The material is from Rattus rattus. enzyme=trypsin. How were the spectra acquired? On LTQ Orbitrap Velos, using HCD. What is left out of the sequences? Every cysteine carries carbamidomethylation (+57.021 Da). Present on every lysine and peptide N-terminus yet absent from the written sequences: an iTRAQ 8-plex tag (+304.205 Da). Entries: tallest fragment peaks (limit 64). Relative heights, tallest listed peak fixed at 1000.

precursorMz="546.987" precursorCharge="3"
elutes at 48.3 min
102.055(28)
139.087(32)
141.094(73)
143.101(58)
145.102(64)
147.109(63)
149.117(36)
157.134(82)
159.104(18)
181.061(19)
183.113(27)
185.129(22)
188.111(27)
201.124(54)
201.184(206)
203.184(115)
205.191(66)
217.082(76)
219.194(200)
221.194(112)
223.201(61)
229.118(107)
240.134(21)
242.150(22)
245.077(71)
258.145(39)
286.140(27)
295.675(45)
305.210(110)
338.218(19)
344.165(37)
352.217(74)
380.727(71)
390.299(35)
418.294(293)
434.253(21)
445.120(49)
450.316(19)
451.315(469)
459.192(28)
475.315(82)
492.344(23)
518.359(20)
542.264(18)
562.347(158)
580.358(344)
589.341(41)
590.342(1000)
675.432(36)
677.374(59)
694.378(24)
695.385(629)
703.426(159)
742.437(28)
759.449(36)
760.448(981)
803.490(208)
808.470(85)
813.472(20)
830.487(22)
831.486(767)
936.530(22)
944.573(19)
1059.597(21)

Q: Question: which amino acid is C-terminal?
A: K, that is, lysine.

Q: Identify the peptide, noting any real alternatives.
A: LGDLGAIDEK, 99%

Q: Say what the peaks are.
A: 102.055 -> imm. E, 157.134 -> AI-28 internal, 185.129 -> AI internal, 201.124 -> DL-28 internal, 217.082 -> DE-28 internal, 229.118 -> DL internal, 242.150 -> LGA internal, 245.077 -> DE internal, 286.140 -> GDL internal, 305.210 -> whole tag, 390.299 -> a1, 418.294 -> b1, 451.315 -> y1, 475.315 -> b2, 562.347 -> a3, 580.358 -> y2, 590.342 -> b3, 675.432 -> a4, 677.374 -> y3-18, 695.385 -> y3, 703.426 -> b4, 742.437 -> b5-18, 760.448 -> b5, 803.490 -> a6, 808.470 -> y4, 813.472 -> b6-18, 831.486 -> b6, 936.530 -> y6, 944.573 -> b7, 1059.597 -> b8